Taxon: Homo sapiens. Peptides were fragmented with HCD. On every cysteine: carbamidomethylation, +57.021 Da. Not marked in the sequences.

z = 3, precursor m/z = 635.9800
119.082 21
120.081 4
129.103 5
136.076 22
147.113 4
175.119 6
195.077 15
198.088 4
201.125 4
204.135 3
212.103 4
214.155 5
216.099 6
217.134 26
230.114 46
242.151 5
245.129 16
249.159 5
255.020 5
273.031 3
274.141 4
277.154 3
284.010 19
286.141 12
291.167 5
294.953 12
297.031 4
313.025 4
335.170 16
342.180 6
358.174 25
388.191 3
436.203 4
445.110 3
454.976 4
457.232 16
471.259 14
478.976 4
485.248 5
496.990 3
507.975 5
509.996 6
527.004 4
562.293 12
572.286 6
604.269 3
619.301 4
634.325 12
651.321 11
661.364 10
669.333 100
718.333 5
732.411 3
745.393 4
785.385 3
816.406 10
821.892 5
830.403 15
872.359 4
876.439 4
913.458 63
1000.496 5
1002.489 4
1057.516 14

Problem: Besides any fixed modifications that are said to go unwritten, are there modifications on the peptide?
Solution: Modifications to report: none.

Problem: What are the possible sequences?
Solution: TQQIYSQGSPFPSGHSGK
P(correct): 99%

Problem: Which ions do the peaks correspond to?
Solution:
669.333	y7
913.458	y9
230.114	b2
217.134	int PF-CO
358.174	b3
136.076	imm Y
457.232	y9++
245.129	int PF
335.170	y7++
830.403	y16-NH3++
471.259	b4
1057.516	y11
634.325	b5
651.321	y7-H2O
816.406	y8
342.180	int PFP
572.286	y6
216.099	int SQ
718.333	y14++
485.248	y5
291.167	y3
1000.496	y10
249.159	int IY-CO
129.103	y1-H2O
214.155	int QI-CO
242.151	int QI
147.113	y1
212.103	b2-H2O
120.081	imm F
198.088	int SQ-H2O
274.141	y3-NH3
204.135	y2
277.154	int IY